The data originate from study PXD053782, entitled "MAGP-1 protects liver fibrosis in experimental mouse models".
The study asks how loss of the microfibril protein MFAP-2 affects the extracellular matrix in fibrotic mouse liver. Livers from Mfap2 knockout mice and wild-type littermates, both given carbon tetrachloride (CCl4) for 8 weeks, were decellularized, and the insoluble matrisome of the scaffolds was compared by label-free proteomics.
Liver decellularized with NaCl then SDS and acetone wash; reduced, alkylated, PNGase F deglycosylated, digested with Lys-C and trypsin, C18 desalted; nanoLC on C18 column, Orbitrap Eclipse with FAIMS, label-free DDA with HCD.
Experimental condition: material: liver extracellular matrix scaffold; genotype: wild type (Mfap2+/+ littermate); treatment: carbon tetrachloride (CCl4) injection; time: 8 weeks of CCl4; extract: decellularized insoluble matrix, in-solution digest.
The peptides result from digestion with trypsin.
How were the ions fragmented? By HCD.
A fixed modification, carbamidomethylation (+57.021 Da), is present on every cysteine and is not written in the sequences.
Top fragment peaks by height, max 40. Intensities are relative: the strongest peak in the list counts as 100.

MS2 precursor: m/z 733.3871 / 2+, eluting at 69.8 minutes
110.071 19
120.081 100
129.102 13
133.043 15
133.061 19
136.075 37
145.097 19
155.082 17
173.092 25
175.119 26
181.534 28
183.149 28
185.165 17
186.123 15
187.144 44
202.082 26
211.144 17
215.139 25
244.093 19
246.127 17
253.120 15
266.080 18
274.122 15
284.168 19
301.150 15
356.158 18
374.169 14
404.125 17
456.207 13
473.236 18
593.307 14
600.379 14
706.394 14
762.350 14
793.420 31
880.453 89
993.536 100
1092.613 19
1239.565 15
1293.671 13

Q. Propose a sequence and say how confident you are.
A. TASNVISSIVFGDR
P(correct): 0.99

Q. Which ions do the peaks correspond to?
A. imm. F at 120.08 | a2 at 145.10 | b2-H2O at 155.08 | b2 at 173.09 | y1 at 175.12 | int SN at 202.08 | int SNV at 301.15 | b4-H2O at 356.16 | b4 at 374.17 | b5-NH3 at 456.21 | b5 at 473.24 | y5 at 593.31 | y6 at 706.39 | y7 at 793.42 | y8 at 880.45 | y9 at 993.54 | y10 at 1092.61 | y12 at 1293.67

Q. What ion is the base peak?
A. It is y9 at m/z 993.536: the last 9 residues (ISSIVFGDR), charge 1+.

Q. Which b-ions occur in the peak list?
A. b2, b4 and b5.